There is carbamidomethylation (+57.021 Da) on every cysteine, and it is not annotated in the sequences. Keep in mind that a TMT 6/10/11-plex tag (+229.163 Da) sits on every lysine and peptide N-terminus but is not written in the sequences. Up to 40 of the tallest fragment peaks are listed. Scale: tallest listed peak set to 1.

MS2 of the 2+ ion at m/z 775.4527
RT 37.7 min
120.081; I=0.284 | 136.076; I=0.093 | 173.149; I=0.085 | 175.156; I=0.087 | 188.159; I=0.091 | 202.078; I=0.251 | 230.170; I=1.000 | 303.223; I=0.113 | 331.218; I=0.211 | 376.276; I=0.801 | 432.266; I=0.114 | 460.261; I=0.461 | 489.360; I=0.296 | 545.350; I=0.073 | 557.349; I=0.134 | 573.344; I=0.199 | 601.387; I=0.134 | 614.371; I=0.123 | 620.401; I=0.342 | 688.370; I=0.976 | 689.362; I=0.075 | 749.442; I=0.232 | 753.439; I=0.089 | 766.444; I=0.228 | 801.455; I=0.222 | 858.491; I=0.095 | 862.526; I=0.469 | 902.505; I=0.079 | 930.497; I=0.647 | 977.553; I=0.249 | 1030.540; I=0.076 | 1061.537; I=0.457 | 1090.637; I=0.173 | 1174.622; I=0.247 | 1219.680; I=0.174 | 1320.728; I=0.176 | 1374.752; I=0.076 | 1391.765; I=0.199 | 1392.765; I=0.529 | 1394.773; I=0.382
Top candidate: TELDLEMIK
Confidence in the match: 99%
PTMs: only the fixed ones
Matched intensity: 72%
Bonds covered: 8 of 8
Measured neutral mass: 1548.891 Da
Stretches of unproven order: none
Fragment ions: 230.17 (tag ion), 688.37 (b4), 376.28 (y1), 930.50 (b6), 862.53 (y5), 460.26 (b2), 1061.54 (b7), 620.40 (y3), 489.36 (y2), 977.55 (y6), 1174.62 (b8), 749.44 (y4), 766.44 (prec-18^2+), 801.46 (b5), 331.22 (b1), 573.34 (b3), 1219.68 (y8), 1090.64 (y7), 432.27 (a2), 303.22 (a1), 902.51 (a6), 545.35 (a3)

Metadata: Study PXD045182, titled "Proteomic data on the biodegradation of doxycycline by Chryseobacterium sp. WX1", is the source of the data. Organism of origin: Chryseobacterium sp. P567. Recorded for this sample: strain: WX1; material: cells; time: 24 h; medium: doxycycline degradation medium. Digestion was done with trypsin. Which instrument and fragmentation? Orbitrap Exploris 480 and HCD.